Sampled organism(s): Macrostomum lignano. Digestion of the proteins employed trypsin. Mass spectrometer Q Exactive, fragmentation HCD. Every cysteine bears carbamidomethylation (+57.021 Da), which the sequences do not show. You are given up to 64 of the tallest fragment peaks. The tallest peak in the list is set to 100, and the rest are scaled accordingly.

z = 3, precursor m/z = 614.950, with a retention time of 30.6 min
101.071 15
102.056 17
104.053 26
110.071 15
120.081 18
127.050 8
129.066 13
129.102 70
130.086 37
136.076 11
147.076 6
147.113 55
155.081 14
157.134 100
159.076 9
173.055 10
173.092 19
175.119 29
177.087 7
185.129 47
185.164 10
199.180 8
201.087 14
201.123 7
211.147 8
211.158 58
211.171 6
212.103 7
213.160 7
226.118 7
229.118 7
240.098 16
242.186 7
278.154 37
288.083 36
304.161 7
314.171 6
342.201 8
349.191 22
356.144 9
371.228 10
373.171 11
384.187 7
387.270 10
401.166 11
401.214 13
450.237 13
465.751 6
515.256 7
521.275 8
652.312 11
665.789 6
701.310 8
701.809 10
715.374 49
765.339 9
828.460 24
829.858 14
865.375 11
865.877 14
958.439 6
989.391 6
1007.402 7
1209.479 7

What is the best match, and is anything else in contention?
LAEQAERYDDMATAMK (secure)

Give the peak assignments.
101.07 immonium Q; 102.06 immonium E; 104.05 immonium M; 129.10 y_1-H2O; 130.09 y_1-NH3; 136.08 immonium Y; 147.11 y_1; 157.13 a_2; 185.13 b_2; 278.15 y_2; 314.17 b_3; 349.19 y_3; 450.24 y_4; 521.28 y_5; 652.31 y_6; 665.79 y_11^2; 701.31 y_12^2; 701.81 y_12^2+i; 765.34 y_13^2; 829.86 y_14^2; 865.38 y_15^2; 865.88 y_15^2+i

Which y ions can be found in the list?
y1, y2, y3, y4, y5, y6, y11, y12, y13, y14 and y15.